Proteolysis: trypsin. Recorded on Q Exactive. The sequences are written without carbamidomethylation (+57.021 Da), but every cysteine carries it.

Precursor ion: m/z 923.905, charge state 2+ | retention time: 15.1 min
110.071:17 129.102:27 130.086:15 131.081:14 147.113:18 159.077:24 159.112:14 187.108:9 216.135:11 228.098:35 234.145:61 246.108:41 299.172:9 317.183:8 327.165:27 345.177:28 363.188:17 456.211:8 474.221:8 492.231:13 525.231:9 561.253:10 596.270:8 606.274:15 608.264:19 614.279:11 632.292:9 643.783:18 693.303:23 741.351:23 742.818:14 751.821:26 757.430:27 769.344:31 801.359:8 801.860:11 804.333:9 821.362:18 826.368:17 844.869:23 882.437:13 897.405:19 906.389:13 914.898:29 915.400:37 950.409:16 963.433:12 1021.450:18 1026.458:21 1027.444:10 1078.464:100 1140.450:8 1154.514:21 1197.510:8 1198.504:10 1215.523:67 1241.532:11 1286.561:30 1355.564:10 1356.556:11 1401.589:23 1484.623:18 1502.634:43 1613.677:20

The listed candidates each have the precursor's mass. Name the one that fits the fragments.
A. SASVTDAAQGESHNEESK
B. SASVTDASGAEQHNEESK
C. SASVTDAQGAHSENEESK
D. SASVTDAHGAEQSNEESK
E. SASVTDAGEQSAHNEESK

D, which is SASVTDAHGAEQSNEESK. How many b and y ions does each candidate match? 24 for A, 24 for B, 24 for C, 33 for D and 24 for E.

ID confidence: 0.99
Peaks accounted for: y10 1078.464 | y11 1215.523 | y2 234.145 | y14 1502.634 | b3 246.108 | precursor-NH3++ 915.400 | b3-H2O 228.098 | b8 769.344 | y12 1286.561 | precursor-H2O++ 914.898 | b4 345.177 | b4-H2O 327.165 | y1-H2O 129.102 | y14++ 751.821 | b2 159.077 | y16++ 844.869 | y6 693.303 | y13 1401.589 | a8 741.351 | b12 1154.514 | b11 1026.458 | b16 1613.677 | y11++ 608.264 | b10 897.405 | y9 1021.450 | b15 1484.623 | y1 147.113 | y12++ 643.783 | y7 821.362 | y3 363.188 | H immonium 110.071 | b9 826.368 | y8 950.409 | y1-NH3 130.086 | y5 606.274 | a2 131.081 | internal SV-CO 159.112 | b15++ 742.818 | y4 492.231 | y2-H2O 216.135 | b7-H2O 614.279 | y15++ 13C 801.860 | b13 1241.532 | b6 561.253 | y11-NH3 1198.504 | y7-NH3 804.333 | internal SV 187.108 | b7 632.292 | y4-H2O 474.221 | a4 317.183 | y15++ 801.359 | y11-H2O 1197.510